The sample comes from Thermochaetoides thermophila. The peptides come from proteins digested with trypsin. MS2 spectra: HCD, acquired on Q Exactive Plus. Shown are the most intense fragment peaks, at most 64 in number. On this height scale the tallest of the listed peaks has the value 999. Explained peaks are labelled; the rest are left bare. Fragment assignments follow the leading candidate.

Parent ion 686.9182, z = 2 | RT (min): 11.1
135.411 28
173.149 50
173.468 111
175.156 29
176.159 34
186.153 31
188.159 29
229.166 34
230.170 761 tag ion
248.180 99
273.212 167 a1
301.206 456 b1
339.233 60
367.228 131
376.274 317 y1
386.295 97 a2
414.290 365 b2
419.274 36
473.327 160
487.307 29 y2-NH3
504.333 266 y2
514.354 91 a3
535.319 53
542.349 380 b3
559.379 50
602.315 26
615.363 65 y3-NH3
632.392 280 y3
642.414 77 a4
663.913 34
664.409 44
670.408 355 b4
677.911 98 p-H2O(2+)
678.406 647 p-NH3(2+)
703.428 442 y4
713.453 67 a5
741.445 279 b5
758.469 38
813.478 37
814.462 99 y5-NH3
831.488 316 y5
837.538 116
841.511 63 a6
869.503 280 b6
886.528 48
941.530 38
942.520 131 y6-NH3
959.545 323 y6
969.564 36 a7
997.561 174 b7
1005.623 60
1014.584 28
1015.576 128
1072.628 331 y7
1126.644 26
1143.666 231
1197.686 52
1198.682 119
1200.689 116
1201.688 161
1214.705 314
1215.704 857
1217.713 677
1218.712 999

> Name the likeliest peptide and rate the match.
(tmt)-ALQQAQQK(tmt) (99%)

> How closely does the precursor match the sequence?
Compared with the calculated m/z (686.9193), the error amounts to -1.6 ppm.

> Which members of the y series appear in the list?
y1, y2, y3, y4, y5, y6 and y7.

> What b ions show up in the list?
b1, b2, b3, b4, b5, b6 and b7.

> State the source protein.
Actin cytoskeleton-regulatory complex protein SLA1 (CTHT_0003190, G0RZJ6, Chaetomium thermophilum), residues 799 to 806.